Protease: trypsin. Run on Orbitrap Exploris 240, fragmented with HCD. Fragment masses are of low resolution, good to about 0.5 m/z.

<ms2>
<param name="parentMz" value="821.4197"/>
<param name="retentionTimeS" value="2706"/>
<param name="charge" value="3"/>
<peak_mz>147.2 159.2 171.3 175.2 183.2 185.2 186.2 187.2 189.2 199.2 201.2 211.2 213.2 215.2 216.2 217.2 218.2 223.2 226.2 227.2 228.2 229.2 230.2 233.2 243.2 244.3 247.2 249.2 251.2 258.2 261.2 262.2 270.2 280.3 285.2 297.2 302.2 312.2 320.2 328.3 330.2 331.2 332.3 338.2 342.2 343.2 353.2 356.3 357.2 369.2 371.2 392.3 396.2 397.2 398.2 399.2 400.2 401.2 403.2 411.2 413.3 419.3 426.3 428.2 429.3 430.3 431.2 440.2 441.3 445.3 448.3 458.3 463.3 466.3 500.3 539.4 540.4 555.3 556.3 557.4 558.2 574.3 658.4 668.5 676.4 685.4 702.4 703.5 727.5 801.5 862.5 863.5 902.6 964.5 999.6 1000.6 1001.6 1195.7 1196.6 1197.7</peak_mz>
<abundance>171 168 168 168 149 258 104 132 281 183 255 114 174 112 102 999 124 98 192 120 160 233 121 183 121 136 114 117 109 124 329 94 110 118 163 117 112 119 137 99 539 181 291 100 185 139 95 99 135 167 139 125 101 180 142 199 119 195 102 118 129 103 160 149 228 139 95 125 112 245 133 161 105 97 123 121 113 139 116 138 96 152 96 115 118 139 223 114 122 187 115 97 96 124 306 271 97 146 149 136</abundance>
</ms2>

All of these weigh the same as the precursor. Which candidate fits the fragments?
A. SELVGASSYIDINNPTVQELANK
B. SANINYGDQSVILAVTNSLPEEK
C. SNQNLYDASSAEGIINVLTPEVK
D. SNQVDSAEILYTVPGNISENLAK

Answer: A

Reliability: firm, 99%
Fragment matches: 147.2 y1 | 217.2 b2 | 243.2 y2-H2O | 261.2 y2 | 302.2 a3 | 312.2 b3-H2O | 330.2 b3 | 332.3 y3 | 411.2 b4-H2O | 429.3 b4 | 445.3 y4 | 539.4 b6-H2O | 574.3 y5 | 685.4 y6-NH3 | 702.4 y6 | 703.5 y6 isotope | 801.5 y7 | 902.6 y8 | 999.6 y9